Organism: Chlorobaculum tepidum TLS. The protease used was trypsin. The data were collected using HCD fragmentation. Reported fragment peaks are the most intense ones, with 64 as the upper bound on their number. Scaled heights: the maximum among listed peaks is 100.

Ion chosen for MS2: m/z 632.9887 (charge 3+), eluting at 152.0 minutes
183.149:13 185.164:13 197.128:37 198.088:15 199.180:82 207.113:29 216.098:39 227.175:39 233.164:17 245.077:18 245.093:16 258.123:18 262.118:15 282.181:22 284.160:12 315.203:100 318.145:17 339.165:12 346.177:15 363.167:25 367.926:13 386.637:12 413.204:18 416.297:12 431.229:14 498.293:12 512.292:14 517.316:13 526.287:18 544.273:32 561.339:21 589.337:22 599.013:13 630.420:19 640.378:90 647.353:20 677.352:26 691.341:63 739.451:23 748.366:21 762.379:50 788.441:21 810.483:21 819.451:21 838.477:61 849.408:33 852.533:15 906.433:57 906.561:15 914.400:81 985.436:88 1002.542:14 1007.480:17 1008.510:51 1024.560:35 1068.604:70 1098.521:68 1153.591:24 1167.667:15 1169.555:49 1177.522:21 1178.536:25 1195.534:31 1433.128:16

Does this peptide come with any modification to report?
The answer is no.

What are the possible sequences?
LITNFIGMTGSAFNDPAK, firm, 99%

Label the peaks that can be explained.
| m/z | ion |
|---|---|
| 198.088 | int GSA-H2O |
| 199.180 | a2 |
| 216.098 | int GSA |
| 227.175 | b2 |
| 315.203 | y3 |
| 346.177 | y6^2 |
| 363.167 | int TNF |
| 413.204 | y4-NH3 |
| 544.273 | y5 |
| 561.339 | a5 |
| 589.337 | b5 |
| 691.341 | y6 |
| 762.379 | y7 |
| 849.408 | y8 |
| 906.433 | y9 |
| 1007.480 | y10 |
| 1177.522 | y12-H2O |
| 1195.534 | y12 |
Looks chimeric with: VARPDLSVWVGTGDGDALSIGGNHYIHTVR, charge 5, m/z 633.33; its peaks: y4 512.292, y6 788.441, b8 838.477, b9 1024.560, y10 1153.591